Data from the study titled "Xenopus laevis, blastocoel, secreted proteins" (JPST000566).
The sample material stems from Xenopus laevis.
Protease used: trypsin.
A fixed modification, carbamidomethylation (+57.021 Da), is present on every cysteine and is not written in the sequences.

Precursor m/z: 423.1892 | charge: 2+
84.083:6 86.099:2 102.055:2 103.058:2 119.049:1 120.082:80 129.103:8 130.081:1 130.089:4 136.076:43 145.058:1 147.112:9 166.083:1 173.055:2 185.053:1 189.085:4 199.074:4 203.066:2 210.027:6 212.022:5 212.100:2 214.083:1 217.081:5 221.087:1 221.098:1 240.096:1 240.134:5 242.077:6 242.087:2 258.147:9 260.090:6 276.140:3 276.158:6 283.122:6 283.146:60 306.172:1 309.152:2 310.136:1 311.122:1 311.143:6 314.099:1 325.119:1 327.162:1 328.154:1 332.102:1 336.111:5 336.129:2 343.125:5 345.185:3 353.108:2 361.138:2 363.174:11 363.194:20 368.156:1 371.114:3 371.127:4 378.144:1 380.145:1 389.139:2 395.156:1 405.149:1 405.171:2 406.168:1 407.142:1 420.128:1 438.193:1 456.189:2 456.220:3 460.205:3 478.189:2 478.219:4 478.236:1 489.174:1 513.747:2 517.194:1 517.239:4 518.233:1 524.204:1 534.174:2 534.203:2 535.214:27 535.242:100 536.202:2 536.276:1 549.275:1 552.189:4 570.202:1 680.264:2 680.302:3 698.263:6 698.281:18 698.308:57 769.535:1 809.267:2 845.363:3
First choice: FYGDSEK
Confidence in the match: 99%
Alternative assignments: n/a
PTMs: none
Formula: C38H52N8O14
Precursor mass error: +4.2 ppm
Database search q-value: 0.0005
Measured neutral mass: 844.364 Da
Residues the ladder does not order: none
Marked peaks:
mz,ion
147.112,y1
276.158,y2
363.194,y3
478.219,y4
535.242,y5
698.308,y6
311.143,b2
368.156,b3
129.103,y1-H2O
130.089,y1-NH3
258.147,y2-H2O
345.185,y3-H2O
460.205,y4-H2O
517.239,y5-H2O
680.302,y6-H2O
283.146,a2
845.363,prec
173.055,int GD
189.085,int SE-CO
199.074,int SE-H2O
203.066,int DS
217.081,int SE
221.098,int YG
242.077,int GDS-H2O
260.090,int GDS
389.139,int GDSE
84.083,imm. K-NH3
102.055,imm. E
120.082,imm. F
136.076,imm. Y
518.233,y5-H2O 13C